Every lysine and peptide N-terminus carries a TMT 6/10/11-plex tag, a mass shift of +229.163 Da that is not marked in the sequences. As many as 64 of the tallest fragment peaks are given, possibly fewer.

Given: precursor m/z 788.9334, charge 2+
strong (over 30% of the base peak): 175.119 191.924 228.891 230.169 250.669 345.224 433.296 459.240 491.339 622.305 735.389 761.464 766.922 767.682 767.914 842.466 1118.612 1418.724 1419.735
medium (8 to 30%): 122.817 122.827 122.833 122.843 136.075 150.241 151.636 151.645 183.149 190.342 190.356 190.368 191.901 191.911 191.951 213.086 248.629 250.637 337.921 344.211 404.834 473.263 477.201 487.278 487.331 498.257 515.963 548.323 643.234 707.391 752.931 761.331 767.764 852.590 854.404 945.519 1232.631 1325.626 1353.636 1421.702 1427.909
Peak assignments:
136.075 → Y immonium
175.119 → y1
230.169 → cleaved tag
344.211 → b1
345.224 → y3
459.240 → b2
498.257 → internal PLATN(deam)
622.305 → b3
707.391 → a4
735.389 → b4
842.466 → y8
945.519 → b6
1118.612 → y10
1232.631 → b9
Suggested sequence: NDYIPLATN(deam)AVR 0.99
PTMs: deamidation on N9
Formula: C67[13C]4H114N17[15N]O22
Calculated monoisotopic mass: 1575.8460 Da
Intensity explained: 36%
Cleavages seen: 7 of 11
Measured neutral mass: 1575.852 Da

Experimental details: Organism(s): Lacticaseibacillus rhamnosus. Sample details: strain: BS-Pro-8 (KCTC 15876BP); material: bacterial vesicles (extracellular vesicles and cell-derived vesicles, pooled); method: TMT 6-plex, nano-LC C18, Orbitrap Exploris 480; tmt channels: extracellular vesicles and cell-derived vesicles. Cleaved with trypsin. Spectra were acquired by HCD fragmentation.